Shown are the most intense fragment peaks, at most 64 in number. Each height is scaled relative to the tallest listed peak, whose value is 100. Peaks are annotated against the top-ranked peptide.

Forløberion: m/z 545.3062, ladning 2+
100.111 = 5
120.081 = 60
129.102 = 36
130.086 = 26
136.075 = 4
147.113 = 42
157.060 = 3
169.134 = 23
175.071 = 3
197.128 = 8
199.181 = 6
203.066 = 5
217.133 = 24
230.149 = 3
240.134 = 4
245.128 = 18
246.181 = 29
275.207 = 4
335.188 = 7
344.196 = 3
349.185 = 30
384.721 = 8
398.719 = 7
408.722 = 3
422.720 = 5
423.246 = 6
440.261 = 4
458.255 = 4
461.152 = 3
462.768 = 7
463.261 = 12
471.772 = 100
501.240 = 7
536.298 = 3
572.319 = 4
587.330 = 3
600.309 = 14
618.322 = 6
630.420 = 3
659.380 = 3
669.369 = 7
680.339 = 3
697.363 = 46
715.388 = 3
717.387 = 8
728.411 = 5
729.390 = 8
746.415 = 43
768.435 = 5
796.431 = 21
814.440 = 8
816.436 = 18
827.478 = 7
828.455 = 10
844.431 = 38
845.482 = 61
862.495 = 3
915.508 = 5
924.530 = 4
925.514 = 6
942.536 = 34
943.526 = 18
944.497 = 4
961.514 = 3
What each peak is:
  120.08 immonium F
  129.10 y1-H2O
  130.09 y1-NH3
  147.11 y1
  169.13 int(PV-CO)
  197.13 int(PV)
  217.13 a2
  245.13 b2
  246.18 y2
  344.20 b3
  422.72 b7++
  423.25 y7++
  440.26 int(PVSR)
  462.77 y8-H2O++
  463.26 y8-NH3++
  471.77 y8++
  501.24 int(SRQE)
  536.30 p-H2O++
  587.33 b5
  659.38 y5
  697.36 int(PVSRQE)
  715.39 b6
  728.41 y6-H2O
  729.39 y6-NH3
  746.42 y6
  816.44 a7
  827.48 y7-H2O
  828.46 y7-NH3
  844.43 b7
  845.48 y7
  924.53 y8-H2O
  925.51 y8-NH3
  942.54 y8
What it could be:
* FPVSRQEVK - 0.99
Matched intensity: 77%

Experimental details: Recorded for this sample: run type: standard. The method of fragmentation was HCD. The sample consists of synthetic peptides.